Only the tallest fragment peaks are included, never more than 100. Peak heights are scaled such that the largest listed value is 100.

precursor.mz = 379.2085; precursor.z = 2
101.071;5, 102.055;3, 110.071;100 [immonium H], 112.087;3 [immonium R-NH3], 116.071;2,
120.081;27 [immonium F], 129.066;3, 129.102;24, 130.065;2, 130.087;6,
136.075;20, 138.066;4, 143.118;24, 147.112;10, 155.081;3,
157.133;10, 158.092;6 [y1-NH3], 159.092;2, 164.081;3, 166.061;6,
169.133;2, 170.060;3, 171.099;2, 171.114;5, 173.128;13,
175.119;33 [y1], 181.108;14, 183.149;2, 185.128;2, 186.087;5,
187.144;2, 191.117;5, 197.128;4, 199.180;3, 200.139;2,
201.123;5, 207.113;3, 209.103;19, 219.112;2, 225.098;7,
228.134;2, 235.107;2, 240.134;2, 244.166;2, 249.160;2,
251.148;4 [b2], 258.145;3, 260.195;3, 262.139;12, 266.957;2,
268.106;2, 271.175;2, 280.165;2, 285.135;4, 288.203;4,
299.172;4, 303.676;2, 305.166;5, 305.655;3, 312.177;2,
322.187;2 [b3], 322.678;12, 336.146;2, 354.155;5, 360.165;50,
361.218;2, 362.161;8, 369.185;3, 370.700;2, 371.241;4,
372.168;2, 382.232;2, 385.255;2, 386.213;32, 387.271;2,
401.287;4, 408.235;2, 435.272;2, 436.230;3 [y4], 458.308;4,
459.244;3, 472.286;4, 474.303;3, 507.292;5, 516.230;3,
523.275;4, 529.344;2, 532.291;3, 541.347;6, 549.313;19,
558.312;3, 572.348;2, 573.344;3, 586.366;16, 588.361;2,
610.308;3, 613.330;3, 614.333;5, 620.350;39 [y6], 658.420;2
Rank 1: HLAFGGR, probability 80%
Observed mass: 756.402 Da

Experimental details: Species: Homo sapiens. Sample conditions: strain: HEK293T; material: cell lysate; extract: anti-FLAG immunoprecipitate, 3×FLAG peptide eluate; time: 48 h after transfection. Digested with trypsin. The mass spectrometer used was Q Exactive HF, with HCD as the fragmentation method.